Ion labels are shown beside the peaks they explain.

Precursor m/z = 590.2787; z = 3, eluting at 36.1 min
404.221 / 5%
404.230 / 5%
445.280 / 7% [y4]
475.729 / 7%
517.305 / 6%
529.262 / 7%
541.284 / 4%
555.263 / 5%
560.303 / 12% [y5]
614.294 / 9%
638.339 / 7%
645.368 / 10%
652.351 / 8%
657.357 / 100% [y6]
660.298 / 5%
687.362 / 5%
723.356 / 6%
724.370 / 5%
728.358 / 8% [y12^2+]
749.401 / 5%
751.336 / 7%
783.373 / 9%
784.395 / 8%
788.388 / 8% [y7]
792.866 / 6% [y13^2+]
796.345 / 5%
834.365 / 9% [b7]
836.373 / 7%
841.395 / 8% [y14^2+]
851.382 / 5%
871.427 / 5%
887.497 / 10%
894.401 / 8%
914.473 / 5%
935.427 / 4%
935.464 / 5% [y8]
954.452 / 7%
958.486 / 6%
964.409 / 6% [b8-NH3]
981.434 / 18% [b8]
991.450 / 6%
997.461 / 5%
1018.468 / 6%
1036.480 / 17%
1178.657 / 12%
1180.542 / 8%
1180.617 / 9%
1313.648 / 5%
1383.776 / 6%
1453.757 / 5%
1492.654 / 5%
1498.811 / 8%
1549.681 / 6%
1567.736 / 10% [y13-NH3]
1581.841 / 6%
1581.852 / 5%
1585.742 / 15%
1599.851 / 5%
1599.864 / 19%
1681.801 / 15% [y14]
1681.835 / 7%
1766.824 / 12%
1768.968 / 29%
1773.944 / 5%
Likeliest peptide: SPENYKDFMPDGLQK 99%
Modifications: none
Precursor error: +0.3 ppm
Intensity explained: 36%
Cleavages seen: 8 of 14
Source protein: SRPBCC family protein (D1631_08195, A0A3M7TEG5)
Position in protein: 23-37
Neutral mass: 1767.814 Da
Order taken from the database: N4-D7, G12-K15

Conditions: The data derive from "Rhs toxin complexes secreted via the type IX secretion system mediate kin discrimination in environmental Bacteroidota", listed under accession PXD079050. The biological source of the sample is Chryseobacterium nematophagum. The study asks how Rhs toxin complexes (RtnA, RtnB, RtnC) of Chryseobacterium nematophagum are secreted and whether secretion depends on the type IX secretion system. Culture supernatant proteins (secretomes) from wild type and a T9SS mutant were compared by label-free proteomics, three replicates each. Conditions of this sample: material: culture supernatant (secreted proteins); time: overnight culture; extract: TCA precipitation. The proteins underwent trypsin digestion. Acquisition instrument: timsTOF HT.